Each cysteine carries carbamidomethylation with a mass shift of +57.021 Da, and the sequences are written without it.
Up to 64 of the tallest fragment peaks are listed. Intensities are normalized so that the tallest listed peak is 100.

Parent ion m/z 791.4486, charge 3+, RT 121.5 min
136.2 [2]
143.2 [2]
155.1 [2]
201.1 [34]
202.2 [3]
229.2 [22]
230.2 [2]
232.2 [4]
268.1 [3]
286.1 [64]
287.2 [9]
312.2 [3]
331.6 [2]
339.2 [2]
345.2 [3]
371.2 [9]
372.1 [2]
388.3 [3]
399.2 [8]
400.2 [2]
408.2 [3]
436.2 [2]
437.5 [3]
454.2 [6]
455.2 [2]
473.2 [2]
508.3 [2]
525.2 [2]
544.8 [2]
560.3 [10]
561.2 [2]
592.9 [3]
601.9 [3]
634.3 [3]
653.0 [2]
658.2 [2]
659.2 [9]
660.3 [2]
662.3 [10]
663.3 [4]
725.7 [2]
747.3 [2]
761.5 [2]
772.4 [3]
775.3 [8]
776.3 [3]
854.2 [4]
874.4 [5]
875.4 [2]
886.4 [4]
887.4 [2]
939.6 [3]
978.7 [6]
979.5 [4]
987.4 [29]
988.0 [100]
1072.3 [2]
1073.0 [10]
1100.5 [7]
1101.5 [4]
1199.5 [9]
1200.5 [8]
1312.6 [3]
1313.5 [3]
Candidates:
1. DIGLPGIADAHIVLTNLVSQIGR: very high, 99%
Formula: C105H178N30O32
Theoretical neutral mass: 2371.3223 Da
Precursor error: +0.7 ppm
Share of listed intensity explained: 68%
Cleavages seen: 14 of 22
Ions assigned: 201.1: a2; 229.2: b2; 232.2: y2; 268.1: b3-18; 286.1: b3; 345.2: y3; 371.2: a4; 399.2: b4; 400.2: b4 M+1; 473.2: y4; 560.3: y5; 561.2: y5 M+1; 659.2: y6; 660.3: y6 M+1; 725.7: y13^2; 772.4: y7; 854.2: y16^2; 886.4: y8; 887.4: y8 M+1; 988.0: y19^2; 1073.0: y21^2; 1100.5: y10; 1101.5: y10 M+1; 1199.5: y11; 1200.5: y11 M+1

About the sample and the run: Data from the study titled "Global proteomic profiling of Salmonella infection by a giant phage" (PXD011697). Species: Salmonella phage SPN3US. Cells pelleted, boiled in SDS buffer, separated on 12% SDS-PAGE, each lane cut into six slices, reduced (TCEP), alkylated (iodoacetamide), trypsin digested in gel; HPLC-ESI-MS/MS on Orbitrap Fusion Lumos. Sample details: material: cells; medium: M9CA medium with glucose. Digestion: trypsin. The experiment used Orbitrap Fusion Lumos as its mass spectrometer. Expect fragment mass errors of up to 0.5 m/z.